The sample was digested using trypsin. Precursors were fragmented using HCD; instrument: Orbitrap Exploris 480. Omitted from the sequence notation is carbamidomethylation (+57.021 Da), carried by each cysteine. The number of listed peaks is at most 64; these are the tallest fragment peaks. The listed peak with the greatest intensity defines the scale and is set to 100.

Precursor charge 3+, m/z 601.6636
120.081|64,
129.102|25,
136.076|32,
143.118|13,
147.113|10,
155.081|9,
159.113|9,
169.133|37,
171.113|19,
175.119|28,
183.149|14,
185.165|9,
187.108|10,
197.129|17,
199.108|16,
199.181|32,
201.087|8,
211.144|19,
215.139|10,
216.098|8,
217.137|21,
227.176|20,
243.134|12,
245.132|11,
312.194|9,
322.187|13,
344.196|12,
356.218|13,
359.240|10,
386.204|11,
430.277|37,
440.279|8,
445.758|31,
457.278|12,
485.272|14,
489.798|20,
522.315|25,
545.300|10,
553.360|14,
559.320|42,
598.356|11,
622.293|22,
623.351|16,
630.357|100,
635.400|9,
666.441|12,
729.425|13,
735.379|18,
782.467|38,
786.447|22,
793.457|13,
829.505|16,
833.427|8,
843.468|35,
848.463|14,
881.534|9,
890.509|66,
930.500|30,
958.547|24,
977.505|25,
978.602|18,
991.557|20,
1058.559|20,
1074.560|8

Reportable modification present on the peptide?
Negative.

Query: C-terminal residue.
R, that is, arginine.

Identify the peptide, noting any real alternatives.
VSGAGILFGASGGVAEAALR
Assignment confidence: confident, 99%
Other candidates: none close

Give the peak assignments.
  120.081 immonium F
  159.113 a2
  175.119 y1
  187.108 b2
  216.098 SGA internal
  359.240 y3
  430.277 y4
  457.278 a6
  485.272 b6
  559.320 y5
  598.356 b7
  630.357 y6
  729.425 y7
  786.447 y8
  843.468 y9
  930.500 y10
  1058.559 y12
  1074.560 b13
Probably mixed in: LLELIANDFR/2 at m/z 602.34, with b2 227.176, y2 322.187, b3 356.218, y5 622.293, y6 735.379, y7 848.463, y8 977.505